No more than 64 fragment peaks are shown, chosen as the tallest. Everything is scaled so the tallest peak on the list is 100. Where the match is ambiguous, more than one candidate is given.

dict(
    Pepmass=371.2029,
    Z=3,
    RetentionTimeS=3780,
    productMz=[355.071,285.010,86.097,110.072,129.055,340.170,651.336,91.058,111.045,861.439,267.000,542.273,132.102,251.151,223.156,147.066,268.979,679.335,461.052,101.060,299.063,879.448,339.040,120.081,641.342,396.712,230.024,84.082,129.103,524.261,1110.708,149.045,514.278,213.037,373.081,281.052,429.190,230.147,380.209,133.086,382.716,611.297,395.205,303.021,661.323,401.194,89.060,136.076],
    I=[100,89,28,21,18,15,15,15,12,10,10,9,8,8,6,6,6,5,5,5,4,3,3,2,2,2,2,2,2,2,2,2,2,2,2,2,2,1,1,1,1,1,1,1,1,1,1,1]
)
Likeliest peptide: HLFSGHLSTL
Reliability: 99%
Modified residues: none
Elemental formula: C51H78N14O14
Theoretical neutral mass: 1110.5822 Da
Precursor mass error: +4.2 ppm
Protein: AP-5 complex subunit zeta-1 (AP5Z1, O43299)
Organism: Homo sapiens
Observed mass: 1110.587 Da
Fragment annotation: imm L/I = 86.097; imm H = 110.072; imm F = 120.081; y1 = 132.102; a2 = 223.156; b2 = 251.151; b6(2+) = 340.170; b3-H2O = 380.209; int. SGHL = 395.205; b7(2+) = 396.712; int. FSGH = 429.190; a5 = 514.278; b5-H2O = 524.261; b5 = 542.273; a6 = 651.336; b6-H2O = 661.323; b6 = 679.335; b8 = 879.448

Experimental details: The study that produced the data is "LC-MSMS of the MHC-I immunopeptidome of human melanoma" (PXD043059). The analysed material came from Homo sapiens. Sample conditions: extract: MHC class I immunoprecipitated peptides. These are peptides measured without any protease digest. Acquisition instrument: orbitrap.